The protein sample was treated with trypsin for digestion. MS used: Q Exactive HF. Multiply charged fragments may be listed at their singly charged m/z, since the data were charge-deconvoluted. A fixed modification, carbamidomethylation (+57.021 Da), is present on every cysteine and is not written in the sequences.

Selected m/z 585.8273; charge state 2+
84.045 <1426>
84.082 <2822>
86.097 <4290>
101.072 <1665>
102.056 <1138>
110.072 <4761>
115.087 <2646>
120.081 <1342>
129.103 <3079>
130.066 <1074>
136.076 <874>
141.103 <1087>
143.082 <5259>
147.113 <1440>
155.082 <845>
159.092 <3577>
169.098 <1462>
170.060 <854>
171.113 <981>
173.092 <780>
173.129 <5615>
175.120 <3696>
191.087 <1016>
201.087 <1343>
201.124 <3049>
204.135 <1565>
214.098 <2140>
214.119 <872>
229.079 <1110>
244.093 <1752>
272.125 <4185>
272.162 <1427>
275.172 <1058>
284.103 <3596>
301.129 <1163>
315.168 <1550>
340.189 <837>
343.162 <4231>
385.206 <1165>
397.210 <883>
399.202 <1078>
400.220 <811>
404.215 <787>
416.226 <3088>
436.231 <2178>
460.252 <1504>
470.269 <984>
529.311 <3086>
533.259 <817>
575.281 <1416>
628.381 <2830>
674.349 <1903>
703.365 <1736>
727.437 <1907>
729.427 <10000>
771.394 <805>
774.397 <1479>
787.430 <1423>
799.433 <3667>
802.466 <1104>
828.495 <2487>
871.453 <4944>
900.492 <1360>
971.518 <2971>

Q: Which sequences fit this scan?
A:
1. VGDAVTVLPSGR (secure, 99%)

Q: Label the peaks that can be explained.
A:
- 86.097: imm(L/I)
- 129.103: a2
- 175.120: y1
- 244.093: int(GDA)
- 272.125: b3
- 272.162: int(AVT)
- 315.168: a4
- 343.162: b4
- 399.202: y4-NH3
- 416.226: y4
- 529.311: y5
- 628.381: y6
- 729.427: y7
- 828.495: y8